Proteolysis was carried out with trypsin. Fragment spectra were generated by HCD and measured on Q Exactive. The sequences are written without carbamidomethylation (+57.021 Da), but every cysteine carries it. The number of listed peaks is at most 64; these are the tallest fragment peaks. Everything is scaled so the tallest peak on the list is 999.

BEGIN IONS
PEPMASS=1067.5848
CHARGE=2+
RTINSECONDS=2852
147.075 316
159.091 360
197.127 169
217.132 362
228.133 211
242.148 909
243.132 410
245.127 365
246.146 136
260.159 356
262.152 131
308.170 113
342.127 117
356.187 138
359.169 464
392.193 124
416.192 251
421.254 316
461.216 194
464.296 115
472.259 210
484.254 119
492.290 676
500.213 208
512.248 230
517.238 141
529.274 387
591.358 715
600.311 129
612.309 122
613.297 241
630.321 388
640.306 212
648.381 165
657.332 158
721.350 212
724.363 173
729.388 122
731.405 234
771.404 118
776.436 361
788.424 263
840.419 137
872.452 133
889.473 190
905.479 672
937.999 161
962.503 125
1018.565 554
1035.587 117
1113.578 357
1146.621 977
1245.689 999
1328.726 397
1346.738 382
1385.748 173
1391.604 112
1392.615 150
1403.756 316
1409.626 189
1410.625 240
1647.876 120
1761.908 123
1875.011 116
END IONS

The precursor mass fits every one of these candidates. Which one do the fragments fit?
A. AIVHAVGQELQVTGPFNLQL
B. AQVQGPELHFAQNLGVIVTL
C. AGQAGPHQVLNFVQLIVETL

A - AIVHAVGQELQVTGPFNLQL.

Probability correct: 0.99
Peak labels: 1245.689 = b12+, 1146.621 = b11+, 242.148 = y2-H2O+, 591.358 = b6+, 492.290 = b5+, 905.479 = b9+, 1018.565 = b10+, 359.169 = internal PFN, 243.132 = y2-NH3+, 1328.726 = b13-H2O+, 1346.738 = b13+, 245.127 = internal PF, 217.132 = internal PF-CO, 776.436 = b8+, 260.159 = y2+, 1403.756 = b14+, 421.254 = b4+, 788.424 = y7+, 416.192 = internal GPFN, 731.405 = y6+, 228.133 = internal QV, 889.473 = y8+, 1385.748 = b14-H2O+, 648.381 = b7+, 937.999 = b18++, 872.452 = y8-NH3+, 600.311 = internal PFNLQ, 1761.908 = b17+, 1647.876 = b16+, 771.404 = y7-NH3+, 1875.011 = b18+, 464.296 = a5+, 308.170 = internal VHA